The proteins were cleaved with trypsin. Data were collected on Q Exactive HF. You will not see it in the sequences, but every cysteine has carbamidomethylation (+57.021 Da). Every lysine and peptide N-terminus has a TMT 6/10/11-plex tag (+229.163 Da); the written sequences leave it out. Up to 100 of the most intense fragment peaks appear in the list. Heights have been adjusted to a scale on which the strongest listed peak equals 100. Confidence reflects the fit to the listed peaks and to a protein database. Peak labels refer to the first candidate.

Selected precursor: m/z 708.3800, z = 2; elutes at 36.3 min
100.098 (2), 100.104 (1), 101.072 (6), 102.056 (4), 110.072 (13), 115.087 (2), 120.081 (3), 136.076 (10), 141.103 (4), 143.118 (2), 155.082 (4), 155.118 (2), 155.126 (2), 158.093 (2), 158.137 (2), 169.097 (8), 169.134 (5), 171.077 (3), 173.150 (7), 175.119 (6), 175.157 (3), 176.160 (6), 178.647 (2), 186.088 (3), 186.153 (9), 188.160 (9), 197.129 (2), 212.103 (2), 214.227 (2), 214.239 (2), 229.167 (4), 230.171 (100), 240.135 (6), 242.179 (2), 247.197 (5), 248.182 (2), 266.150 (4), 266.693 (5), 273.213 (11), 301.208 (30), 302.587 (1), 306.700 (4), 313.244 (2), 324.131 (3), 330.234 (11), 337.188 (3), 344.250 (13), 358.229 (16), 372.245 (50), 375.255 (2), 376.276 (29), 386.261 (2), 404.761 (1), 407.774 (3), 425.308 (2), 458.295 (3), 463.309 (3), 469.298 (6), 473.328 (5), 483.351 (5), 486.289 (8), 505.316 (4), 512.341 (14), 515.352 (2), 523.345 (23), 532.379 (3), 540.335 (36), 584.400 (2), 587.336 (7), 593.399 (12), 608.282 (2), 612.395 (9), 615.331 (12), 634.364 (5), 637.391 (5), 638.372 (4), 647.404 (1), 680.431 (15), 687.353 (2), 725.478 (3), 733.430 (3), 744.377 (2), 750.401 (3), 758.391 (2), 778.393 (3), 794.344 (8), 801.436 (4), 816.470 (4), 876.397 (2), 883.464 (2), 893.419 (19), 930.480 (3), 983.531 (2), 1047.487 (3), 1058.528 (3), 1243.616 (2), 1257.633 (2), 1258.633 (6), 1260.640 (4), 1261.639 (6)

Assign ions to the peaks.
| m/z | ion |
|---|---|
| 376.28 | y1 |
| 523.35 | y2 |
| 638.37 | y3 |
| 801.44 | y4 |
| 930.48 | y5 |
| 1058.53 | y6 |
| 358.23 | b1 |
| 486.29 | b2 |
| 615.33 | b3 |
| 778.39 | b4 |
| 893.42 | b5 |
| 876.40 | b5-NH3 |
| 330.23 | a1 |
| 458.30 | a2 |
| 587.34 | a3 |
| 750.40 | a4 |
| 101.07 | imm(Q) |
| 102.06 | imm(E) |
| 120.08 | imm(F) |
| 136.08 | imm(Y) |
| 230.17 | cleaved tag |

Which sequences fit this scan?
  QQEYDFK | 0.90

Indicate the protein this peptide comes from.
Lamin-B2 (Lmnb2, P21619), residues 227 to 233.

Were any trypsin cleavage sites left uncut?
Zero missed sites.